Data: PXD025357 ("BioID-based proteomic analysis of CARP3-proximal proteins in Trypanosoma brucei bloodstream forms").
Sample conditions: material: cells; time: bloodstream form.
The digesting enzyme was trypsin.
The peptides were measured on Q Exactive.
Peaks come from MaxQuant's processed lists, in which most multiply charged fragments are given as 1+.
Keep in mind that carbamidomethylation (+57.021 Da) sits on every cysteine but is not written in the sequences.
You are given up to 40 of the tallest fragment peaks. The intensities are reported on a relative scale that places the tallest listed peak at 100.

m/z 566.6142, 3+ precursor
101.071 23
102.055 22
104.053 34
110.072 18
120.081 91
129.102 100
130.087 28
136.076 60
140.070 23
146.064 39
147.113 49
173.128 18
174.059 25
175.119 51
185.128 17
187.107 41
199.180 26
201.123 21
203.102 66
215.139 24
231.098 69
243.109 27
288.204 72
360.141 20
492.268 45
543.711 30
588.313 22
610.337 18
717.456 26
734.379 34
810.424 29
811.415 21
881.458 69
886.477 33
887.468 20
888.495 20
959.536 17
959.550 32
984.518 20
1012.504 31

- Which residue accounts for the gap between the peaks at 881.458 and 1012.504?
  The interval measures 131.046 and matches methionine (M), residue mass 131.040.

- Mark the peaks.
  102.055  imm. E
104.053  imm. M
110.072  imm. H
175.119  y1
203.102  a2
231.098  b2
288.204  y2
360.141  b3
610.337  y5
734.379  y14 2+
810.424  y7
881.458  y8
1012.504  y9

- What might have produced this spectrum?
    TEELAAAMAAENHAIR, almost certain, 99%